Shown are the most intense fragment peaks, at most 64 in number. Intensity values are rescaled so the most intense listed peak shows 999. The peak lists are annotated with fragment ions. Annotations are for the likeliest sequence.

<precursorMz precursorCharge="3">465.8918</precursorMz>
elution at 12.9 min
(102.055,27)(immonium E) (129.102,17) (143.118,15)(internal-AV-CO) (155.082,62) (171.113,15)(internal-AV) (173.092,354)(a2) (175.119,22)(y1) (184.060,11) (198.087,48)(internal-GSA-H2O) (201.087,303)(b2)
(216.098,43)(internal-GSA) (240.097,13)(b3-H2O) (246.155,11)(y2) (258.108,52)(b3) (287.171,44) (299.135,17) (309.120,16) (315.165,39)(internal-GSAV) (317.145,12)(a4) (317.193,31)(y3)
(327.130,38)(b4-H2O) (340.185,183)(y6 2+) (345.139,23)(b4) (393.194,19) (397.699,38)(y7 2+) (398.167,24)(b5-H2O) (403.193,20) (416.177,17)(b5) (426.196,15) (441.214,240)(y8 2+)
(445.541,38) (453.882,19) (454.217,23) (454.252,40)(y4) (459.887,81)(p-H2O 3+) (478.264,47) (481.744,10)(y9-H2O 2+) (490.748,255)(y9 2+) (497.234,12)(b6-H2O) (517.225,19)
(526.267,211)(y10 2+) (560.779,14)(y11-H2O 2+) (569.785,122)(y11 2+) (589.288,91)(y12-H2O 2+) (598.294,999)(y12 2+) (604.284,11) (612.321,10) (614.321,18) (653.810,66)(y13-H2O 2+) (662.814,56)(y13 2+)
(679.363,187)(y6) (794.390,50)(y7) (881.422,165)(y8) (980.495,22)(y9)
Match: AEGSAVSDPQHAAR, probability 99%
Mods: none
Formula: C56H90N20O22
Calculated monoisotopic mass: 1394.6539 Da
Error: -0.2 ppm
Intensity explained: 91%
Bond coverage: 12 of 13
Order taken from the database: P9-Q10

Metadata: Experimental condition: run type: standard. Tandem mass spectra were obtained by HCD. Source: synthetic peptides.